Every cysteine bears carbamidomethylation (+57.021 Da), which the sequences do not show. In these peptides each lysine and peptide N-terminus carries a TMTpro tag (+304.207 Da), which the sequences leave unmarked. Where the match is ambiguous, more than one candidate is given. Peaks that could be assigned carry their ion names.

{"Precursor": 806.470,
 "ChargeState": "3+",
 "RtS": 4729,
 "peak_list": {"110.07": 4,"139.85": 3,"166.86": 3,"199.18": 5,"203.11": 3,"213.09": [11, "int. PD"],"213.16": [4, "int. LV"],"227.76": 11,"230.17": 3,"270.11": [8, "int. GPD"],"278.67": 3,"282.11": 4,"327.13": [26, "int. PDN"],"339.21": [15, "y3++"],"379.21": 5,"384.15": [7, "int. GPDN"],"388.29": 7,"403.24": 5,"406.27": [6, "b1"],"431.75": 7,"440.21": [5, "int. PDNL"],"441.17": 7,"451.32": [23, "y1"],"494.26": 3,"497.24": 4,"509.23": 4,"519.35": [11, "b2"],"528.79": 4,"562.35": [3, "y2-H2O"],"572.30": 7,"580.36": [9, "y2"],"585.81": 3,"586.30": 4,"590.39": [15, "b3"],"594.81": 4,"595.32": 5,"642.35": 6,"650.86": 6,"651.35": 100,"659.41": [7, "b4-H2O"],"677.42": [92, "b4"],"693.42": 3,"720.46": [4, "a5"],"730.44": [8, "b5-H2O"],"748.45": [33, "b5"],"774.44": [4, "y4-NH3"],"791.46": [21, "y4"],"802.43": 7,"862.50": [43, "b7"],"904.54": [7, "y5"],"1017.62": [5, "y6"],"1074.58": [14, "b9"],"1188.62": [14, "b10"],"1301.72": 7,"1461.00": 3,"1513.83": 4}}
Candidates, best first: {"TLASAGGPDNLVLLNPEK": "99%"}
Intensity explained: 62%
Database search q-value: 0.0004
Source protein: Alpha-adducin (ADD1, P35611)

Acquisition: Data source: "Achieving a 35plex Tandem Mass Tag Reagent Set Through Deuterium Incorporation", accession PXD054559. This one is from Homo sapiens. Recorded for this sample: material: cells. The digesting enzyme was trypsin. For these spectra the fragmentation method was HCD.